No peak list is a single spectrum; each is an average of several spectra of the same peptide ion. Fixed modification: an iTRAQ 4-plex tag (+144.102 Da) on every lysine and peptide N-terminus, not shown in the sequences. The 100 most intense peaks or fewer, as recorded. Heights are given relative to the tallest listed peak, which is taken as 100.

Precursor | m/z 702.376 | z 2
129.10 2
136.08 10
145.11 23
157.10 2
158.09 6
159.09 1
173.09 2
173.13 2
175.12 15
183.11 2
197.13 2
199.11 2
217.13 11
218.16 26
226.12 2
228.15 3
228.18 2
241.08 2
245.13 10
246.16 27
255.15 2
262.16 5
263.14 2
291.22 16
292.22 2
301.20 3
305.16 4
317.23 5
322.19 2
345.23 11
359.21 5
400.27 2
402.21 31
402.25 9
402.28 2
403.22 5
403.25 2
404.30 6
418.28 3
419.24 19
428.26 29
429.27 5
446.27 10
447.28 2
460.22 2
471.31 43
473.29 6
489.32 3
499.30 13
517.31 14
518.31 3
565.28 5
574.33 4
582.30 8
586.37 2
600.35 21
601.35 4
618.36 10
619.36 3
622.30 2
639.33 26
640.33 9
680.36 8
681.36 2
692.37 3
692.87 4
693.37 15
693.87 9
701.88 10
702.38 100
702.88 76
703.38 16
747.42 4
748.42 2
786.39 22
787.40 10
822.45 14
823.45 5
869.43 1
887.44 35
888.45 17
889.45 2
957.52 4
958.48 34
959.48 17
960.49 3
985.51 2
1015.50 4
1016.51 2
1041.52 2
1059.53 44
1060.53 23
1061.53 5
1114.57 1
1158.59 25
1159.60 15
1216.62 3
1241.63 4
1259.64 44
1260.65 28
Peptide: TVTATFGYPFR, 99%
Backbone bonds with an ion: 10 of 10
Residues the ladder does not order: none
Peaks accounted for: 136.08 is imm. Y, 145.11 is cleaved tag, 158.09 is y1-NH3, 173.09 is int TA, 175.12 is y1, 217.13 is int PF-CO, 218.16 is a1, 245.13 is int PF, 246.16 is b1, 305.16 is y2-NH3, 317.23 is a2, 322.19 is y2, 345.23 is b2, 402.21 is y3-NH3, 403.22 is y3-NH3 M+1, 418.28 is a3, 419.24 is y3, 428.26 is b3-H2O, 429.27 is b3-H2O M+1, 446.27 is b3, 447.28 is b3 M+1, 489.32 is a4, 499.30 is b4-H2O, 517.31 is b4, 518.31 is b4 M+1, 565.28 is y4-NH3, 582.30 is y4, 600.35 is b5-H2O, 601.35 is b5-H2O M+1, 618.36 is b5, 619.36 is b5 M+1, 622.30 is y5-NH3, 639.33 is y5, 640.33 is y5 M+1, 693.37 is precursor-H2O^2, 693.87 is precursor-H2O^2 M+1, 702.38 is precursor^2, 702.88 is precursor^2 M+1, 703.38 is precursor^2 M+2, 747.42 is b6-H2O, 748.42 is b6-H2O M+1, 786.39 is y6, 787.40 is y6 M+1, 822.45 is b7, 823.45 is b7 M+1, 869.43 is y7-H2O, 887.44 is y7, 888.45 is y7 M+1, 889.45 is y7 M+2, 957.52 is a8, 958.48 is y8, 959.48 is y8 M+1, 960.49 is y8 M+2, 985.51 is b8, 1041.52 is y9-H2O, 1059.53 is y9, 1060.53 is y9 M+1, 1061.53 is y9 M+2, 1158.59 is y10, 1159.60 is y10 M+1

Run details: This sample is of Plasmodium falciparum origin. Fragmentation technique: HCD.